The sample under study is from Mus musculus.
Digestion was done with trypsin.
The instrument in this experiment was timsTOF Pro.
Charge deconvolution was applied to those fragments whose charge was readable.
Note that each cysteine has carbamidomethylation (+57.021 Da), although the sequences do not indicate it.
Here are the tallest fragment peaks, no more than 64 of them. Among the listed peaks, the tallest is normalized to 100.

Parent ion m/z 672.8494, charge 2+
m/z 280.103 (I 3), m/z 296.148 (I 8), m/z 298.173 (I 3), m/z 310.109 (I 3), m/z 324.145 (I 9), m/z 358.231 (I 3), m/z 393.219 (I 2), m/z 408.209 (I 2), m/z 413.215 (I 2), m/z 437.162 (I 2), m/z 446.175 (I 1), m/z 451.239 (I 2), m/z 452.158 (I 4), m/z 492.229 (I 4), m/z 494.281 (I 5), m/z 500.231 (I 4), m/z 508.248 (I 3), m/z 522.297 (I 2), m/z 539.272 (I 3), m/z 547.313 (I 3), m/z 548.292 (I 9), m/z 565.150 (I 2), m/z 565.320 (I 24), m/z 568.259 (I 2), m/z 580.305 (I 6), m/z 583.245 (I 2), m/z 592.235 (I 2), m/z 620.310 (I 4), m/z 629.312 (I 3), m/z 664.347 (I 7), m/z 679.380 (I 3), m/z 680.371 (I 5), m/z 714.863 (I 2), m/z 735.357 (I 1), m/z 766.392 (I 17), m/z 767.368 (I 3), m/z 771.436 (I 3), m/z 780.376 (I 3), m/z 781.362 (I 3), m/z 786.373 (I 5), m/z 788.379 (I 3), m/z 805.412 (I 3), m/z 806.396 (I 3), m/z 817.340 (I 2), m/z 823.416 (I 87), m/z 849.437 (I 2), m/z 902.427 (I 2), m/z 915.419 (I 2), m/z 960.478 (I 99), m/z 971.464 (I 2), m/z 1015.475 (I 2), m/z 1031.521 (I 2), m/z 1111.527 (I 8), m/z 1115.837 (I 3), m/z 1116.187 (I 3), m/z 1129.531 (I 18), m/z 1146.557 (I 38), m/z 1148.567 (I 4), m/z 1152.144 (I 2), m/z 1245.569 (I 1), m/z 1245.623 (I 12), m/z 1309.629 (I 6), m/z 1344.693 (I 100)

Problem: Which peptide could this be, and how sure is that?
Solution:
#1 VVWHGSNPHGVR (0.99)

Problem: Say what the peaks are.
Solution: 296.148 -> int. WH-CO, 324.145 -> int. WH, 451.239 -> y4-NH3, 548.292 -> y5-NH3, 565.320 -> y5, 664.347 -> precursor-NH3^2, 766.392 -> y7, 780.376 -> b7, 805.412 -> y8-H2O, 806.396 -> y8-NH3, 823.416 -> y8, 960.478 -> y9, 1129.531 -> y10-NH3, 1146.557 -> y10, 1245.623 -> y11, 1344.693 -> precursor

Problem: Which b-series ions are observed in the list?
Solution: b7.

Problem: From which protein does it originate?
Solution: Collagen alpha-1(XV) chain (Col15a1, O35206), residues 1301 to 1312.